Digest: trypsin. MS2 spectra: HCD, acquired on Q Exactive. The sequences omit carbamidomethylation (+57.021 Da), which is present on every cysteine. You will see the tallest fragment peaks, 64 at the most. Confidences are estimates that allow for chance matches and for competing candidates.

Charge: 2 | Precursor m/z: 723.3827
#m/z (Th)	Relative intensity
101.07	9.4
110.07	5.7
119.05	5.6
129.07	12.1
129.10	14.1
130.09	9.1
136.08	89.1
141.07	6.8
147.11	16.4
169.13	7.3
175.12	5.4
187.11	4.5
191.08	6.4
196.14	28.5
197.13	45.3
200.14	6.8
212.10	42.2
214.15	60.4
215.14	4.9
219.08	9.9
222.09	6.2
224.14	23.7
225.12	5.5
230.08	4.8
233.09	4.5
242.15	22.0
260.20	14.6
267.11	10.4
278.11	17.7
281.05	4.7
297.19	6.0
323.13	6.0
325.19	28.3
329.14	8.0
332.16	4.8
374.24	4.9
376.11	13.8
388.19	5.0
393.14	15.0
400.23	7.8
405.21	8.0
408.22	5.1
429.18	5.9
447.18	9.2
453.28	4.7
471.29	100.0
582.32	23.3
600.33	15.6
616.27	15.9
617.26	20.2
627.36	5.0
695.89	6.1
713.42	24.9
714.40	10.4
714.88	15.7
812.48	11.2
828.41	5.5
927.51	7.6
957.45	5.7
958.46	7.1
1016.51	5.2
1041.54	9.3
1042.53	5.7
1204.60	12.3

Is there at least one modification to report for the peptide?
None.

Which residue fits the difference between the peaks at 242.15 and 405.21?
Spacing 163.06 -> tyrosine (Y), residue mass 163.06.

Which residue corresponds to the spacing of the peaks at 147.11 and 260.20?
The gap comes to 113.09. The residue that fits is leucine or isoleucine (L/I), residue mass 113.08.

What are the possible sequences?
QLYNDVIEPNIK (firm)

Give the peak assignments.
147.11 is y1+, 260.20 is y2+, 374.24 is y3+, 471.29 is y4+, 600.33 is y5+, 713.42 is y6+, 812.48 is y7+, 927.51 is y8+, 1041.54 is y9+, 1204.60 is y10+, 242.15 is b2+, 405.21 is b3+, 129.10 is y1-H2O+, 130.09 is y1-NH3+, 453.28 is y4-H2O+, 582.32 is y5-H2O+, 224.14 is b2-H2O+, 225.12 is b2-NH3+, 388.19 is b3-NH3+, 616.27 is b5-H2O+, 617.26 is b5-NH3+, 828.41 is b7-H2O+, 957.45 is b8-H2O+, 958.46 is b8-NH3+, 101.07 is a1+, 214.15 is a2+, 714.88 is parent-NH3++, 212.10 is int. PN, 230.08 is int. ND, 278.11 is int. YN, 325.19 is int. PNI, 329.14 is int. NDV, 393.14 is int. YND, 136.08 is imm Y

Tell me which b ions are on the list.
b2 and b3.